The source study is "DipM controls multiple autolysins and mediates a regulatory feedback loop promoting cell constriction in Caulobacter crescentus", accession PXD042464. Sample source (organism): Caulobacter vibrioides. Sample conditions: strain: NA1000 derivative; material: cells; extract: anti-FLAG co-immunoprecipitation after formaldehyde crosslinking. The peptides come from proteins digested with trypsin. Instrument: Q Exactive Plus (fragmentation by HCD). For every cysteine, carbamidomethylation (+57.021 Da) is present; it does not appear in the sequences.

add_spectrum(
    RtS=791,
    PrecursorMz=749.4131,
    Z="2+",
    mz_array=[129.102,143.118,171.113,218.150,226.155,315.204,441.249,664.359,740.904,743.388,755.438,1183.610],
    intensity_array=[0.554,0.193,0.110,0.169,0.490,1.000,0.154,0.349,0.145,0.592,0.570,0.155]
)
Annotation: 143.118 a2 | 171.113 b2 | 218.150 y2 | 226.155 int. KP | 315.204 y3 | 441.249 int. PTNK | 664.359 y13^2 | 740.904 p-NH3^2 | 743.388 b8 | 755.438 y7 | 1183.610 b12
First choice: GIGGGCKLPTNKPKA
Match confidence: high, 90%
Mods: only the fixed ones
Calculated monoisotopic mass: 1496.8133 Da
Precursor error: -1.1 ppm
Protein: Uncharacterized protein (CCNA_00398, A0A0H3C6R0)
Species: Caulobacter vibrioides
Measured neutral mass: 1496.812 Da